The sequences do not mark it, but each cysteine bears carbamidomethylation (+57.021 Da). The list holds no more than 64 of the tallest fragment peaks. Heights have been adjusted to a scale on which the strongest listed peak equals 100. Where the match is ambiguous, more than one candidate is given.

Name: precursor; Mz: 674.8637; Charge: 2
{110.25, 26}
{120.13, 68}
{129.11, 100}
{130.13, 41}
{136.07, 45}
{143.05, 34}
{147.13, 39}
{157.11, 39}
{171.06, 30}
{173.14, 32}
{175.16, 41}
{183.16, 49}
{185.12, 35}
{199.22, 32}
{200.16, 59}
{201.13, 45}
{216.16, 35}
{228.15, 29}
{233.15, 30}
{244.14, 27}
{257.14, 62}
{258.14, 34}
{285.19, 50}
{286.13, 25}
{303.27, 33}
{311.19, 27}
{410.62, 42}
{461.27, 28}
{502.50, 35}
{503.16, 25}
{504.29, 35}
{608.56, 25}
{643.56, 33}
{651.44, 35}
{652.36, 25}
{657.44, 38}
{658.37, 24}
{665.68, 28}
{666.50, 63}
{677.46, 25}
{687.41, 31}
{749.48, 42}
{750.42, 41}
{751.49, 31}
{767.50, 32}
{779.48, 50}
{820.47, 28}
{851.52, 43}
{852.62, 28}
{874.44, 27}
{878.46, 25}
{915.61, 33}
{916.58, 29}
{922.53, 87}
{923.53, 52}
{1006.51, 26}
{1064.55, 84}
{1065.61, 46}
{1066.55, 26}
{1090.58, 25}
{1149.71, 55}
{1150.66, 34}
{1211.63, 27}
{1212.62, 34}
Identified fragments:
- F immonium, 120.13
- y1-H2O, 129.11
- y1, 147.13
- b2, 200.16
- b3, 257.14
- y6, 504.29
- y7, 651.44
- prec-H2O++, 665.68
- y8, 750.42
- y9, 851.52
- y9 isotope, 852.62
- y10, 922.53
- y10 isotope, 923.53
- y13, 1149.71
- y13 isotope, 1150.66
First choice: AQGGIATVFSAGAAK, 0.99
Modified residues: none; Theoretical neutral mass: 1347.7147 Da; Mass error: -1.3 ppm; Matched intensity: 31%; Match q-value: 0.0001; Species: Exaiptasia diaphana

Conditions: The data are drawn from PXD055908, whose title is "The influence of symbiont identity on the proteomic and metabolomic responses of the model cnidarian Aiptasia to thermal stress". Taxon: Exaiptasia diaphana. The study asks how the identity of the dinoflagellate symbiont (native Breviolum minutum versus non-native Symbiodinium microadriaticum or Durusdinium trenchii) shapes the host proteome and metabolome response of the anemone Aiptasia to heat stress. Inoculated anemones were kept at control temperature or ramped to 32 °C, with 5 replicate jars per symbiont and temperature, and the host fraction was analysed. Sample conditions: material: host tissue fraction (symbionts removed). The peptides come from proteins digested with trypsin. Fragment spectra were generated by HCD and measured on Orbitrap Fusion Lumos. The fragment scans are low resolution (about ±0.5 m/z).